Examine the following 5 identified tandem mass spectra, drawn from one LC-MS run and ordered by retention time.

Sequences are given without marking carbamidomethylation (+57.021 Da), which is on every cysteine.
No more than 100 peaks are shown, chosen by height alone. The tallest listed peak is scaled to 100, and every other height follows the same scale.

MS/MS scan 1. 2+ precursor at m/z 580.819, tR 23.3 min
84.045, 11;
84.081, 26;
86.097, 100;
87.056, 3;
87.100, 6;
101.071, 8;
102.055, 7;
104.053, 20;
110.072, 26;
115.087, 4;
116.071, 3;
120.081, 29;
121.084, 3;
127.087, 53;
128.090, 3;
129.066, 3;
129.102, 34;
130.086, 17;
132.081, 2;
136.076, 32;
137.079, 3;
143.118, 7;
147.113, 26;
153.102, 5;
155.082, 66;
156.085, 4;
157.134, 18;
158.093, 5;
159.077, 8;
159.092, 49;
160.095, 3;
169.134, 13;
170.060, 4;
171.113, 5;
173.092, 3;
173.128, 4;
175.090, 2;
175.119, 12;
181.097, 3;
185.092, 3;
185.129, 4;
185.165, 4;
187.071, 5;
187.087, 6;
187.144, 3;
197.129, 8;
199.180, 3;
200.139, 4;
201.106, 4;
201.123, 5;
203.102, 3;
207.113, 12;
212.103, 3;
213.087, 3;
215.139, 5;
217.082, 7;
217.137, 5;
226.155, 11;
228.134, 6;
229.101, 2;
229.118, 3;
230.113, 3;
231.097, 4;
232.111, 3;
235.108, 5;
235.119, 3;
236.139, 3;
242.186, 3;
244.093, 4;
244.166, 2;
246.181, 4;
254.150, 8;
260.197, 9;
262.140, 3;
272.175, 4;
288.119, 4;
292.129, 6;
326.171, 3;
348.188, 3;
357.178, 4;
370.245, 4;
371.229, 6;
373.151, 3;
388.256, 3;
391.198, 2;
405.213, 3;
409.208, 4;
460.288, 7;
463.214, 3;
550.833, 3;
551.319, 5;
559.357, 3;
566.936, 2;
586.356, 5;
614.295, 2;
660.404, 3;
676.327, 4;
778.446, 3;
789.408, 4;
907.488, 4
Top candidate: GPVENLYQLK - 99%
Modified residues: none
Cleavages seen: 7 of 9
Peak identities:
L/I immonium 86.097
b2+ 155.082
a2+ 127.087
y1-H2O+ 129.102
Y immonium 136.076
y1+ 147.113
K-NH3 immonium 84.081
y1-NH3+ 130.086
a3+ 226.155
E-H2O immonium 84.045
y2+ 260.197
b3+ 254.150
Q immonium 101.071
E immonium 102.055
L/I immonium 13C 87.100
y3-NH3+ 371.229
y4+ 551.319
y3-H2O+ 370.245
b2+ 13C 156.085
y7+ 907.488
int(ENL) 357.178
int(PVE) 326.171
y3+ 388.256
y6+ 778.446
b3-H2O+ 236.139
int(LYQ) 405.213
a2+ 13C 128.090
y2-H2O+ 242.186
Y immonium 13C 137.079
N immonium 87.056
int(NLY) 391.198

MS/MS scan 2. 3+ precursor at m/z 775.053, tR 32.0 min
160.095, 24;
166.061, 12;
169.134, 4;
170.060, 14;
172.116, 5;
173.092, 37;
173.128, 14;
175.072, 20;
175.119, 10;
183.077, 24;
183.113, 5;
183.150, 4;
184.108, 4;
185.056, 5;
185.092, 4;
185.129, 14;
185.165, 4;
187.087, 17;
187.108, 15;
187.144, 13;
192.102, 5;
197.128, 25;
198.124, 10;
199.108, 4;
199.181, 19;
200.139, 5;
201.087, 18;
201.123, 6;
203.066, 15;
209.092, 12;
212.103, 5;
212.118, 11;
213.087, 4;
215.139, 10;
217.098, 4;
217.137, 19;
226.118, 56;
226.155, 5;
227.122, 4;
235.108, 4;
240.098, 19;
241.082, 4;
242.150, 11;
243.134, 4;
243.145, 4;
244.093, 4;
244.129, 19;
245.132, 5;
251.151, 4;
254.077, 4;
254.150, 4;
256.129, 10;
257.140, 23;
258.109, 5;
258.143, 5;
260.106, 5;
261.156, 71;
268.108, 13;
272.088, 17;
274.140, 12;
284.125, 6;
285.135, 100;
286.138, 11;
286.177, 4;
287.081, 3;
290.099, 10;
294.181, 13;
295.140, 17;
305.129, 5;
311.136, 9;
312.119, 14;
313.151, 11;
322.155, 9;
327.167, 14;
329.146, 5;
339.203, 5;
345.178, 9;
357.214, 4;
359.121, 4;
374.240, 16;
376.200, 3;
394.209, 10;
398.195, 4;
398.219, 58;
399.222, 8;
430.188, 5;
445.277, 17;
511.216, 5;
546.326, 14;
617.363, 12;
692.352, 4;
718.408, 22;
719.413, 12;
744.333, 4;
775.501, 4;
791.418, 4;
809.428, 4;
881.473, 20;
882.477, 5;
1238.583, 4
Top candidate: FHIPQSVSSDSAWYTATAINK - 99%
Modified residues: none
Cleavages seen: 10 of 20
Peak identities:
b2+ 285.135
y2+ 261.156
b3+ 398.219
a2+ 257.140
y7+ 718.408
y8+ 881.473
y2-NH3+ 244.129
int(SSD-H2O) 272.088
int(PQS-H2O) 295.140
y4+ 445.277
y3+ 374.240
y5+ 546.326
y6+ 617.363
y7+ 13C 719.413
int(SVS) 274.140
int(PQS) 313.151
b2+ 13C 286.138
int(SSD) 290.099
int(SVS-H2O) 256.129
int(TATA) 345.178
b3+ 13C 399.222
a2+ 13C 258.143
y2-NH3+ 13C 245.132
y8+ 13C 882.477
int(IPQ) 339.203
int(TAI) 286.177
y2-H2O+ 243.145
b7-H2O+ 791.418
b6-H2O+ 692.352
y3-NH3+ 357.214
b12-H2O+ 1238.583
b7+ 809.428

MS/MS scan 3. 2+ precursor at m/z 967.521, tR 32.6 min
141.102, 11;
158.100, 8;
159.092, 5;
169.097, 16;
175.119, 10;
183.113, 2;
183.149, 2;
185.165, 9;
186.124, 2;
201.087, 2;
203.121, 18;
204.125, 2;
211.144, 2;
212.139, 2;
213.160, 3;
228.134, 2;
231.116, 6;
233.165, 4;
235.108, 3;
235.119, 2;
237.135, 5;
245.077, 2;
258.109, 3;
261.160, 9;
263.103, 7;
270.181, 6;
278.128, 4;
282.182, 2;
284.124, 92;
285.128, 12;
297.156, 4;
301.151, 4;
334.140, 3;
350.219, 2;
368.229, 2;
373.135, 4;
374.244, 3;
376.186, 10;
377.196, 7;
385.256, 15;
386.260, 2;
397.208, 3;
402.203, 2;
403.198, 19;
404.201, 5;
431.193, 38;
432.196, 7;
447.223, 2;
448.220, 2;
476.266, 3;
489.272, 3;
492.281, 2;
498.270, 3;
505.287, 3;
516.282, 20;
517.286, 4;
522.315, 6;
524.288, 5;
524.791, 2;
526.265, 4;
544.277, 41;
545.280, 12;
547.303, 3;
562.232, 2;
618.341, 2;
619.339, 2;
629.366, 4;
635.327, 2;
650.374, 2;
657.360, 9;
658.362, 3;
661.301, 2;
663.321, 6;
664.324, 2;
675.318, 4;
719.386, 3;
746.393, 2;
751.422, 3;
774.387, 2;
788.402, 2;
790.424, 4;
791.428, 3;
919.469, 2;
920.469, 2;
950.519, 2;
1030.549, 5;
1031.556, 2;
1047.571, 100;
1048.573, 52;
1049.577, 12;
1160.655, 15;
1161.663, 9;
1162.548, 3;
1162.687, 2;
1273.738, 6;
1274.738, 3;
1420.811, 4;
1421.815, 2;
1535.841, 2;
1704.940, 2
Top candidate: MVPADFLIPAQTQHPIR - 99%
Modified residues: none
Cleavages seen: 12 of 16
Peak identities:
y9+ 1047.571
int(PAD) 284.124
y9+ 13C 1048.573
int(PADFL) 544.277
int(PADF) 431.193
a2+ 203.121
y3+ 385.256
y10+ 1160.655
y9+ 13C2 1049.577
int(PADFL) 13C 545.280
int(PAD) 13C 285.128
y1+ 175.119
int(DFL) 376.186
y10+ 13C 1161.663
int(PADFLI) 657.360
int(PADF) 13C 432.196
y4+ 522.315
int(PAQTQH) 663.321
b2+ 231.116
y11+ 1273.738
y9-NH3+ 1030.549
y9++ 524.288
int(PAQTQ) 526.265
int(AQT) 301.151
int(PAQ) 297.156
y12+ 1420.811
int(ADF) 334.140
int(FLI) 374.244
int(PADFLI) 13C 658.362
y6+ 751.422
y11+ 13C 1274.738
int(DFLI) 489.272
y4-NH3+ 505.287
y12+ 13C 1421.815
y3+ 13C 386.260
y9-NH3+ 13C 1031.556
int(ADFL) 447.223
y13+ 1535.841
y5+ 650.374
int(PAQTQH) 13C 664.324
a7+ 746.393
y9++ 13C 524.791
b6+ 661.301
a2+ 13C 204.125
int(IPA) 282.182
y8+ 950.519
y3-NH3+ 368.229
b7+ 774.387

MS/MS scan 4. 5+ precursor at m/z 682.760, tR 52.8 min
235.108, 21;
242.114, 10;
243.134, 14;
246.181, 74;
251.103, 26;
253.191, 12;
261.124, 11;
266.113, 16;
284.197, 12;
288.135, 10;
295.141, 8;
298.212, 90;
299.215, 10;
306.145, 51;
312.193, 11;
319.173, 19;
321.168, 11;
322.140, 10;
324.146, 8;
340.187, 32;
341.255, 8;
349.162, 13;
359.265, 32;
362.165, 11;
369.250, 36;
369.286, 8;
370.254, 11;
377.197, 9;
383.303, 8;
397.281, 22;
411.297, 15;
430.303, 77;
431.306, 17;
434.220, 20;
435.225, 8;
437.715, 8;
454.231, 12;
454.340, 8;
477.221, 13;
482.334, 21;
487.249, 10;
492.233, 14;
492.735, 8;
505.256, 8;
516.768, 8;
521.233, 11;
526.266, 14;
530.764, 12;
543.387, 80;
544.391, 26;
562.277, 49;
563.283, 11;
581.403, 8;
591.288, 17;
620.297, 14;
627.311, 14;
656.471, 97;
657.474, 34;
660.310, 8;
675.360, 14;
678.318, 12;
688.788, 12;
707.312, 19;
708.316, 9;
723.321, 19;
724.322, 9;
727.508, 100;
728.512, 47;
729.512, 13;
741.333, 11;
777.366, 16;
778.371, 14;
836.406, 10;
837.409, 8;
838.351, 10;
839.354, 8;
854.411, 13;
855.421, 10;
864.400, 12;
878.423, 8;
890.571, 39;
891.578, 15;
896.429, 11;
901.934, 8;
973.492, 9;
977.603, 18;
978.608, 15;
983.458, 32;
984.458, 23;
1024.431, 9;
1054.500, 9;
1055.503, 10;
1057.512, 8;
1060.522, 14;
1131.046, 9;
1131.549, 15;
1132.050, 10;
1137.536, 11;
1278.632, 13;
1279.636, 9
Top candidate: FASPQLDHWPVPGGHQYTLEATSYALLALVK - 90%
Modified residues: none
Cleavages seen: 12 of 30
Peak identities:
y7+ 727.508
y6+ 656.471
int(ALL) 298.212
y5+ 543.387
y4+ 430.303
y2+ 246.181
b3+ 306.145
y7+ 13C 728.512
y8+ 890.571
int(ALLA) 369.250
y6+ 13C 657.474
y3+ 359.265
y5+ 13C 544.391
int(LALV) 397.281
y9+ 977.603
int(PQLDH) 591.288
y4+ 13C 431.306
int(PQLDHW) 777.366
int(LLAL) 411.297
b20++ 13C 1131.549
y8+ 13C 891.578
y9+ 13C 978.608
int(PQLDHW) 13C 778.371
b6-NH3+ 627.311
b11+ 1278.632
int(PGGHQ) 477.221
int(PGGH) 349.162
y7+ 13C2 729.512
int(ALV) 284.197
int(PQLD) 454.231
b8+ 896.429
int(ALLA) 13C 370.254
int(ALL) 13C 299.215
b3-H2O+ 288.135
int(SYA) 322.140
b20++ 13C2 1132.050
b11+ 13C 1279.636
b20++ 1131.046
b19-H2O++ 1057.512
b8-H2O+ 878.423
int(SYAL) 435.225
y3-H2O+ 341.255

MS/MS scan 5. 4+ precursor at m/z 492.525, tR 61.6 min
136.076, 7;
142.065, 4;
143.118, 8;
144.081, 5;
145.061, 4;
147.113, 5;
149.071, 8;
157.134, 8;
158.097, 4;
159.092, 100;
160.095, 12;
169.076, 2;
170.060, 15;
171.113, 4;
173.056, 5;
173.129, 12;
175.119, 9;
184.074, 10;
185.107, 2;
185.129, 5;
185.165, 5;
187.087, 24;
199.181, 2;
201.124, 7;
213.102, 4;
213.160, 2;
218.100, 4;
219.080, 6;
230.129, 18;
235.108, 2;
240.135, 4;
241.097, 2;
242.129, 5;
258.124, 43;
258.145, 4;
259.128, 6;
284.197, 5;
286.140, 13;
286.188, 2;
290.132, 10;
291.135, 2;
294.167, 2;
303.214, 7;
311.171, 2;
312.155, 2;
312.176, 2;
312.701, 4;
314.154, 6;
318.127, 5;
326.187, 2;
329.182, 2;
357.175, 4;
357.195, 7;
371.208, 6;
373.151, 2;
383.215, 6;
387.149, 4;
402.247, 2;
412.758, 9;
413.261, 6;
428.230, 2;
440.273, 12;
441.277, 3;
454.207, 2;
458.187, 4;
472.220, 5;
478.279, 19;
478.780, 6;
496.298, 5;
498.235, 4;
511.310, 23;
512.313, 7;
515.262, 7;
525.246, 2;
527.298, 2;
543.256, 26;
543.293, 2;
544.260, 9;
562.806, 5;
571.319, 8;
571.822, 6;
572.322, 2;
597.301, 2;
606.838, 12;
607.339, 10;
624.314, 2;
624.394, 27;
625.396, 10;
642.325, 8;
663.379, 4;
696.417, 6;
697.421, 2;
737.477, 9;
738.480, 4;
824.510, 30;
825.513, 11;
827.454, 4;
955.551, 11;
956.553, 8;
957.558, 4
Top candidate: DGLWAVLAWMSILAHRK - 99%
Modified residues: none
Cleavages seen: 15 of 16
Peak identities:
W immonium 159.092
int(WA) 258.124
y7+ 824.510
y5+ 624.394
b5+ 543.256
y4+ 511.310
y8++ 478.279
int(WA-CO) 230.129
b3+ 286.140
y3+ 440.273
y10++ 606.838
int(SI-CO) 173.129
W immonium 13C 160.095
y7+ 13C 825.513
y8+ 955.551
y5+ 13C 625.396
y10++ 13C 607.339
int(WM-CO) 290.132
y6+ 737.477
y7++ 412.758
b5+ 13C 544.260
y9++ 571.319
int(GL-CO) 143.118
y8+ 13C 956.553
int(LA-CO) 157.134
b6+ 642.325
a5+ 515.262
y4+ 13C 512.313
y2+ 303.214
int(SI) 201.124
int(LWA) 371.208
y8++ 13C 478.780
int(WA) 13C 259.128
y7++ 13C 413.261
int(MS) 219.080
y9++ 13C 571.822
int(WM) 318.127
y1+ 147.113
b4+ 472.220
y9-NH3++ 562.806
int(VL-CO) 185.165
int(LA) 185.129
int(AVL) 284.197
b2+ 173.056
y11++ 663.379
int(GL) 171.113
y5++ 312.701
y8+ 13C2 957.558
a2+ 145.061
y6+ 13C 738.480
a3+ 258.145
y3+ 13C 441.277
b5-H2O+ 525.246
b6-H2O+ 624.314
y9++ 13C2 572.322
int(VL) 213.160
int(WM-CO) 13C 291.135
int(GLWA) 428.230
b4-H2O+ 454.207
int(HR) 294.167
y2-NH3+ 286.188

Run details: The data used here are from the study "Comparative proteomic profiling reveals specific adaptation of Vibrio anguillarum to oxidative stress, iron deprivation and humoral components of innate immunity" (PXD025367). The study examines how the fish pathogen Vibrio anguillarum adapts its proteome to conditions mimicking vibriosis: growth phase, oxidative stress, iron limitation and exposure to salmon serum (complement). Cell pellets and secretomes were profiled by label-free proteomics. Sample conditions: organism: Vibrio anguillarum. Enzymatic digestion was performed using trypsin. Data were collected with HCD fragmentation on Q Exactive.